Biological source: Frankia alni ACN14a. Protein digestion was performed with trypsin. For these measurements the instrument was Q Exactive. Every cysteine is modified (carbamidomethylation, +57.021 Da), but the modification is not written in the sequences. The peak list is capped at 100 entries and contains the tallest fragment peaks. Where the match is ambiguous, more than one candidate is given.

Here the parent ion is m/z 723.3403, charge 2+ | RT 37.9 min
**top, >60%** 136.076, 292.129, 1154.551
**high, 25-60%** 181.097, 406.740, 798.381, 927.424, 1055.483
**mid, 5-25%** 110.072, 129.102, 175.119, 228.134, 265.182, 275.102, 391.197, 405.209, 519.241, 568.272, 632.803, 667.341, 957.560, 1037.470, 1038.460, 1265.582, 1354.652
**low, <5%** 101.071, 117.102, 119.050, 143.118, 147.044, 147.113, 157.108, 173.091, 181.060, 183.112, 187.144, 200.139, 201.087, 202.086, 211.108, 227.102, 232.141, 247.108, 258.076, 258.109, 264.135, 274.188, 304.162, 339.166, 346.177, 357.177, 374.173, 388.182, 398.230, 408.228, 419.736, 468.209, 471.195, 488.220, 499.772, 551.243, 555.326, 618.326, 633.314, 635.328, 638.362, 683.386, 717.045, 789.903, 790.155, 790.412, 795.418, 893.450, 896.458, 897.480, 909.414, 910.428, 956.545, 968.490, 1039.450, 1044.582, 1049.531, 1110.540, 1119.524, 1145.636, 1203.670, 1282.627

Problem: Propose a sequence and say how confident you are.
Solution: YQVQEMVYTER - firm

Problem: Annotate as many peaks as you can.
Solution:
y1	175.119
y2	304.162
y3	405.209
y4	568.272
y5	667.341
y6	798.381
y7	927.424
y8	1055.483
y9	1154.551
b2	292.129
b3	391.197
y1-H2O	157.108
y3-NH3	388.182
y4-NH3	551.243
y7-H2O	909.414
y8-H2O	1037.470
y8-NH3	1038.460
y8-H2O++	519.241
y10-NH3	1265.582
y10-H2O++	632.803
b2-NH3	275.102
b3-NH3	374.173
a2	264.135
internal QV-CO	200.139
internal QV	228.134
internal QE	258.109
internal VQE-H2O	339.166
internal VQE	357.177
internal VQEM	488.220
immonium Q	101.071
immonium Y	136.076

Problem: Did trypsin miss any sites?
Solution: None present.

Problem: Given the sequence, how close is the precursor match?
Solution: Theoretical m/z = 723.3401, thus error = +0.3 ppm.